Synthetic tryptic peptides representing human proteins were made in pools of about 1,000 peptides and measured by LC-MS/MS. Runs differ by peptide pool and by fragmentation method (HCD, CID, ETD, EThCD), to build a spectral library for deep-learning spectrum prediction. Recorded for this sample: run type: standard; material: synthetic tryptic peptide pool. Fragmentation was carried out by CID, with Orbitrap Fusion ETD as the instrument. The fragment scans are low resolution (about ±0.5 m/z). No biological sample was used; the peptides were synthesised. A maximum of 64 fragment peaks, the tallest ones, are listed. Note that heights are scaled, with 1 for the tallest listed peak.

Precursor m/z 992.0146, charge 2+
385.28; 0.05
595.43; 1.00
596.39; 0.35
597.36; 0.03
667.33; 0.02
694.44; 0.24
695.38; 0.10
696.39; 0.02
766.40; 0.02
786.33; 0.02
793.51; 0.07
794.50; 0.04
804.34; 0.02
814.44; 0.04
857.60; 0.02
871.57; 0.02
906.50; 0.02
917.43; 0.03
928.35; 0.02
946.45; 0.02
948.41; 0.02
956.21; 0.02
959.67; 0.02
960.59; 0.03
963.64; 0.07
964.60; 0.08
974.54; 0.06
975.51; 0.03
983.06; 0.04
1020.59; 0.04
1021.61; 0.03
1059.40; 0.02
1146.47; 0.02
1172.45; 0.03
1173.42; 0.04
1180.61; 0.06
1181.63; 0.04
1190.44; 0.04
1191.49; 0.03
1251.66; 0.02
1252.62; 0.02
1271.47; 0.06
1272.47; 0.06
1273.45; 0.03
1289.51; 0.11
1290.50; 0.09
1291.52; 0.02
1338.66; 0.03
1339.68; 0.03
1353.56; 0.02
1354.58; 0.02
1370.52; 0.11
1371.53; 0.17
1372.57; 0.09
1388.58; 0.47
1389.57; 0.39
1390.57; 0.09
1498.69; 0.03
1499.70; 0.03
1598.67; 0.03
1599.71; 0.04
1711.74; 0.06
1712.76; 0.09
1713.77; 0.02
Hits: {"EINGAC[+57.0215]SAC[+57.0215]GGLVVPLLPR": "almost certain"}
Molecular formula: C84H143N25O26S2 | Theoretical neutral mass: 1982.0078 Da | Mass error: +3.5 ppm | Explained intensity: 84% | Backbone bonds with an ion: 12 of 18 | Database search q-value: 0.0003 | Observed mass: 1982.015 Da | Order taken from the database: E1-A5, P15-L16, P18-R19
Labelled peaks: y3 at 385.28 | y5 at 595.43 | y6 at 694.44 | y7 at 793.51 | y8 at 906.50 | y9 at 963.64 | y10 at 1020.59 | y11 at 1180.61 | y12 at 1251.66 | y13 at 1338.66 | y14 at 1498.69 | b12 at 1190.44 | b13 at 1289.51 | b14 at 1388.58 | b16 at 1598.67 | b17 at 1711.74 | b8-NH3 at 786.33 | b11-H2O at 1059.40 | b12-H2O at 1172.45 | b12-NH3 at 1173.42 | b13-H2O at 1271.47 | b13-NH3 at 1272.47 | b14-H2O at 1370.52 | b14-NH3 at 1371.53 | p-H2O²⁺ at 983.06 | y5 iso1 at 596.39 | y6 iso1 at 695.38 | y7 iso1 at 794.50 | y10 iso1 at 1021.61 | y11 iso1 at 1181.63 | b12 iso1 at 1191.49 | y12 iso1 at 1252.62 | b13-NH3 iso1 at 1273.45 | b13 iso1 at 1290.50 | y13 iso1 at 1339.68 | b14-NH3 iso1 at 1372.57 | b14 iso1 at 1389.57 | y14 iso1 at 1499.70